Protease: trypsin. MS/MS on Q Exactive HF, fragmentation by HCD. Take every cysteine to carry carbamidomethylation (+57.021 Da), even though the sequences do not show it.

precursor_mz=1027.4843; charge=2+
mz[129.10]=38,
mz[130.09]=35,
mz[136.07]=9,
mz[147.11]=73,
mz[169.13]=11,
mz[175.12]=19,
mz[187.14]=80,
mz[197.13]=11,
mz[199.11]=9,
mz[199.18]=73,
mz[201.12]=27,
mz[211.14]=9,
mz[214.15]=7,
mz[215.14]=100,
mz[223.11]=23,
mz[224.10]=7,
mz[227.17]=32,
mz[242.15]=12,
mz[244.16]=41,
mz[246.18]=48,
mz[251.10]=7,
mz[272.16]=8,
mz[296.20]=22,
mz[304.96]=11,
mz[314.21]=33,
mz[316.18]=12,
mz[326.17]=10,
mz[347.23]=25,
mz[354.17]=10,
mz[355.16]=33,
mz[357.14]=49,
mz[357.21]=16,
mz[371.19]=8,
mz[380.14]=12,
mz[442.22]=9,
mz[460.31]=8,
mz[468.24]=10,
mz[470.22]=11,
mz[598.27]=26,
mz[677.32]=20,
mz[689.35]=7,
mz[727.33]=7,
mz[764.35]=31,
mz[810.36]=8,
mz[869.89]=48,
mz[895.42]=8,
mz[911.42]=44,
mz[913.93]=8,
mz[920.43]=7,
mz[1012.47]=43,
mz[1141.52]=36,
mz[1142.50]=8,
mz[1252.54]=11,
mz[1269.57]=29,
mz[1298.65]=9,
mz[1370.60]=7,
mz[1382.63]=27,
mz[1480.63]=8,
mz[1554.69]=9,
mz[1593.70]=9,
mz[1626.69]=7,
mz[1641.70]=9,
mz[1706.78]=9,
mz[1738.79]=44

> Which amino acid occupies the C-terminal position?
Lysine, symbol K.

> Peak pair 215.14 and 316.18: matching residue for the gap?
The spacing comes out at 101.04. That corresponds to threonine (T), residue mass 101.05.

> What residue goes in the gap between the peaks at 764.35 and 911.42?
The distance between the peaks is 147.07, which fits the residue mass of phenylalanine (F), 147.07.

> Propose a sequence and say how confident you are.
  TLTPSGDLQETFSGMDQVK, confident, 99%

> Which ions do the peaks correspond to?
147.11 y1 +K, 246.18 y2 +V, 677.32 y6, 764.35 y7 +S, 911.42 y8 +F, 1012.47 y9 +T, 1141.52 y10 +E, 1269.57 y11 +Q, 1554.69 y14 +GDL, 1738.79 y16 +PS, 869.89 y16²⁺, 215.14 b2 +TL, 316.18 b3 +T, 129.10 y1-H2O, 130.09 y1-NH3, 357.21 y3-NH3, 1252.54 y11-NH3, 197.13 b2-H2O, 187.14 a2, 199.11 int TP, 214.15 int LQ-CO, 242.15 int LQ, 357.14 int PSGD, 371.19 int LQE, 470.22 int PSGDL

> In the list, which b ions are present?
b2 and b3.

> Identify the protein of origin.
Presequence protease, mitochondrial (Pitrm1, Q8K411), residues 729 to 747.

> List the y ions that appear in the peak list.
y1, y2, y6, y7, y8, y9, y10, y11, y14 and y16.